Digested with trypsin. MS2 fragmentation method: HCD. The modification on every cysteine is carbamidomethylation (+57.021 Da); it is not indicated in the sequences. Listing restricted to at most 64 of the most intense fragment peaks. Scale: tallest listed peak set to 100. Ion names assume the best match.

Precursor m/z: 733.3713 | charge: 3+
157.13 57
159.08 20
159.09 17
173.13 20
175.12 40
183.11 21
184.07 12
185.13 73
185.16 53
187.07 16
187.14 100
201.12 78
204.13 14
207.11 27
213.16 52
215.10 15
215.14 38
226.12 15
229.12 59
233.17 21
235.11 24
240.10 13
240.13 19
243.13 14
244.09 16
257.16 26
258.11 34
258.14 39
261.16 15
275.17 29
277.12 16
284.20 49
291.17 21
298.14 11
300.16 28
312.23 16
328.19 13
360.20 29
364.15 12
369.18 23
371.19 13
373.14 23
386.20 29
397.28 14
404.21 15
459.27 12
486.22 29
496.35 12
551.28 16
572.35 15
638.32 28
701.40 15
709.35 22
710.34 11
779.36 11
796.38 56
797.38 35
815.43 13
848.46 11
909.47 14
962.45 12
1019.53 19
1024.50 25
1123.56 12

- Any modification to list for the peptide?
  No, none to report.

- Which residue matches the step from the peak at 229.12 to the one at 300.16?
  The difference is 71.04, which corresponds to alanine (A), residue mass 71.04.

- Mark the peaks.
  275.17 (y2 +QK) | 551.28 (y4 +FE) | 638.32 (y5 +S) | 709.35 (y6 +A) | 796.38 (y7 +S) | 909.47 (y8 +I) | 1024.50 (y9 +D) | 1123.56 (y10 +V) | 229.12 (b2 +ID) | 300.16 (b3 +A) | 371.19 (b4 +A) | 486.22 (b5 +D) | 962.45 (b9) | 257.16 (y2-H2O) | 258.14 (y2-NH3) | 386.20 (y3-H2O) | 779.36 (y7-NH3) | 201.12 (a2) | 258.11 (int. DAA) | 328.19 (int. LVD) | 364.15 (int. ESF) | 373.14 (int. DAAD)

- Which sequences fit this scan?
  IDAADLESFLVDISASFEQK, 0.90

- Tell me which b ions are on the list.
  b2, b3, b4, b5 and b9.

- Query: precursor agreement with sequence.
  Using the theoretical m/z of 733.3670, one obtains an error of +5.9 ppm.

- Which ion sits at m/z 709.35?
  The ion at m/z 709.35 is y6, corresponding to the last 6 residues (ASFEQK), charge 1+.

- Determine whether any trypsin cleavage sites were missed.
  None were missed.